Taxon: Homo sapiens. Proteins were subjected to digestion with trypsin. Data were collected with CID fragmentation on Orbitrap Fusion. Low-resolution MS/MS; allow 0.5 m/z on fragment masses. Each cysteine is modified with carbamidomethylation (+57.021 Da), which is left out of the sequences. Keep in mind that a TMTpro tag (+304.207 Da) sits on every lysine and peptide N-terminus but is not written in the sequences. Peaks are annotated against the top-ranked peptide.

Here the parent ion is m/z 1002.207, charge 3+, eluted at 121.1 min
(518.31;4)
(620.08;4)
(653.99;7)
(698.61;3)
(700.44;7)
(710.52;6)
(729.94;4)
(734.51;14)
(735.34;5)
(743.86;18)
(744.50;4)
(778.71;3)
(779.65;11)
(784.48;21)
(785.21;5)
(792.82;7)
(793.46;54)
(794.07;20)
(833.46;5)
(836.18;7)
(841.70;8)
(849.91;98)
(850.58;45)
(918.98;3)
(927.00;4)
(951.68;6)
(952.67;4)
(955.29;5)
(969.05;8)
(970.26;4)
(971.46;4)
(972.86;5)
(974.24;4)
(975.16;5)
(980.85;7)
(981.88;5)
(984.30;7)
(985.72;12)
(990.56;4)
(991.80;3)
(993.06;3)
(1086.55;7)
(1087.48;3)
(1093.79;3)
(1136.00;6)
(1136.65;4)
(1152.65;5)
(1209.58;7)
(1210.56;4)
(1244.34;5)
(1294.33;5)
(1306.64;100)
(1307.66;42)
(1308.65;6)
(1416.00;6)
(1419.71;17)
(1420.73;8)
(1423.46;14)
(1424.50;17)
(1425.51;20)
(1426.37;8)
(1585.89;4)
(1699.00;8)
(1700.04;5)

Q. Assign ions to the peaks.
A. 1306.64 [y12]; 849.91 [b9²⁺]; 793.46 [b8²⁺]; 850.58 [b2]; 1307.66 [y12 M+1]; 784.48 [b8-H2O²⁺]; 743.86 [b7²⁺]; 1419.71 [y13]; 734.51 [y6]; 1699.00 [b9]; 1420.73 [y13 M+1]; 653.99 [y12²⁺]; 700.44 [b6²⁺]; 1209.58 [y11]; 1086.55 [b14²⁺]; 710.52 [y13²⁺]; 1416.00 [b20²⁺]; 1294.33 [y20²⁺]; 735.34 [y6 M+1]; 1152.65 [y10]; 833.46 [y7]; 1244.34 [b17²⁺]; 1700.04 [b9 M+1]; 927.00 [b11²⁺]; 1210.56 [y11 M+1]; 1585.89 [b8]; 518.31 [y4]

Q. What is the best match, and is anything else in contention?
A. LKFQNCSVLPGGVYVSETQNR, 99%

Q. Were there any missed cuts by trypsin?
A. Yes, 1; the enzyme did not cut after K2.